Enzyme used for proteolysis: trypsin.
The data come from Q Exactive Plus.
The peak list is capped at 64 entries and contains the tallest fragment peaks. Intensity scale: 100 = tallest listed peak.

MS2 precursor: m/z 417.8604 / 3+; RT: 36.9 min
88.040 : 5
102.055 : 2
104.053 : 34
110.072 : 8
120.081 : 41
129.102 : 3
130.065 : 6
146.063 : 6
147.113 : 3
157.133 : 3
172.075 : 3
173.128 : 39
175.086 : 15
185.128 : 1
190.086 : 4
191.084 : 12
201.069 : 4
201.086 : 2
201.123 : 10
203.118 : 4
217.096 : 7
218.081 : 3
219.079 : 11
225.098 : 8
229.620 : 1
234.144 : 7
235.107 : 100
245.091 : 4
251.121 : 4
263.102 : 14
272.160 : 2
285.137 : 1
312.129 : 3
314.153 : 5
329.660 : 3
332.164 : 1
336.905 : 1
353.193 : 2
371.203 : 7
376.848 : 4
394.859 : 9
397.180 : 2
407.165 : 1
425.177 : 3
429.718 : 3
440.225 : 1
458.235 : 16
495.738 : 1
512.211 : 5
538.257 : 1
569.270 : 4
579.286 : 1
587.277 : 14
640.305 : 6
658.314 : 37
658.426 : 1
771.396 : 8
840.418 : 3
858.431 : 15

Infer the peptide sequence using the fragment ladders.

The neutral mass calculated from the precursor m/z 417.8604 and charge 3+ is 1250.559 Da.

Beginning at water plus a proton (19.018), read the y ions from the C-terminus:
y1 147.113: +128.095 = K
y2 234.144: +87.031 = S
y3 371.203: +137.059 = H
y4 458.235: +87.032 = S
y5 587.277: +129.042 = E
y6 658.314: +71.037 = A
y7 771.396: +113.082 = L/I
y8 858.431: +87.035 = S
From the final y ion to the whole peptide (MH+): 393.14 = an unassigned stretch

The steps fix [393.14]SLAESHSK, where a mass stands for residues that they leave open. Mass does not tell L from I, so L stands for either.

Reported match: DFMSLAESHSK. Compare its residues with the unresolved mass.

393.14 Da is DFM, whose residues add up to 393.136.
Calculated mass 1250.560 Da; observed 1250.559 Da.

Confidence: very strong
What each peak is:
235.107: a2
120.081: immonium F
173.128: int(SL-CO)
658.314: y6
104.053: immonium M
458.235: y4
858.431: y8
263.102: b2
587.277: y5
191.084: int(MS-CO)
219.079: int(MS)
201.123: int(SL)
771.396: y7
110.072: immonium H
225.098: int(SH)
371.203: y3
234.144: y2
640.305: y6-H2O
88.040: a1
314.153: int(MSL-H2O)
569.270: y5-H2O
245.091: b2-H2O
201.069: int(MS-H2O)
329.660: y6++
157.133: int(LA-CO)
429.718: y8++
147.113: y1
129.102: y1-H2O
312.129: int(SHS)
840.418: y8-H2O
425.177: int(AESH)
272.160: int(SLA)
201.086: int(AE)
102.055: immonium E
353.193: y3-H2O
440.225: y4-H2O
332.164: int(MSL)
185.128: int(LA)
285.137: y5-H2O++
229.620: y4++